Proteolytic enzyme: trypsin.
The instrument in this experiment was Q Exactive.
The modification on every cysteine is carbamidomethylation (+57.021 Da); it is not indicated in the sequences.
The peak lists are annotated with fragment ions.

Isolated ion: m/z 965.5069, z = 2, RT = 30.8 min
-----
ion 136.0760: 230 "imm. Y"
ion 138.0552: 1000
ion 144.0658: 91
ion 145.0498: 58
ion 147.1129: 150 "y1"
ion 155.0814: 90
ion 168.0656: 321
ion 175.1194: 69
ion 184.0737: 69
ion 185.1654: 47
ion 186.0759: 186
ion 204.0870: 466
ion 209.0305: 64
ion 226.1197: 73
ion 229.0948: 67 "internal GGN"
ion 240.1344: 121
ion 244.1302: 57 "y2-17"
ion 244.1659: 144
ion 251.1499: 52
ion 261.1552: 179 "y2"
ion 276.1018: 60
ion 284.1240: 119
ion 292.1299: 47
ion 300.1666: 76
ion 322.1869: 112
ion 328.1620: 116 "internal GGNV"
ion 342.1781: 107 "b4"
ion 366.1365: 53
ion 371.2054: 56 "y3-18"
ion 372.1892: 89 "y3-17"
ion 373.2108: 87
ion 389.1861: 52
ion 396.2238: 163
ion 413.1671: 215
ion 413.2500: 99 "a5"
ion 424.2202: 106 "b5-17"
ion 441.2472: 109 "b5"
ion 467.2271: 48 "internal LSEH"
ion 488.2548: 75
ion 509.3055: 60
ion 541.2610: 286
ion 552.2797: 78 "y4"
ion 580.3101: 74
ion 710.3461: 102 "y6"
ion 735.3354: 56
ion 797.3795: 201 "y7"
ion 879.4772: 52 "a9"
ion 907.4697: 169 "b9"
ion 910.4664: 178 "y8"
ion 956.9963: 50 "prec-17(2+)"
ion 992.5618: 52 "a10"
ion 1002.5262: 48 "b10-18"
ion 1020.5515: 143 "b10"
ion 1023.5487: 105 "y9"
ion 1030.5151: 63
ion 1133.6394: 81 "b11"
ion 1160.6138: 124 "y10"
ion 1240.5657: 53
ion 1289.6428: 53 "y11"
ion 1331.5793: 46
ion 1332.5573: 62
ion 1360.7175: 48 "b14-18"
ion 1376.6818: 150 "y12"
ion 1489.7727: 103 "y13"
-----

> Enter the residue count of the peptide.
It has 18 residues.

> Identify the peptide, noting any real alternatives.
* IGGNVLSEHLLSGTYQNK [0.99]

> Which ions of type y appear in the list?
y1, y2, y4, y6, y7, y8, y9, y10, y11, y12 and y13.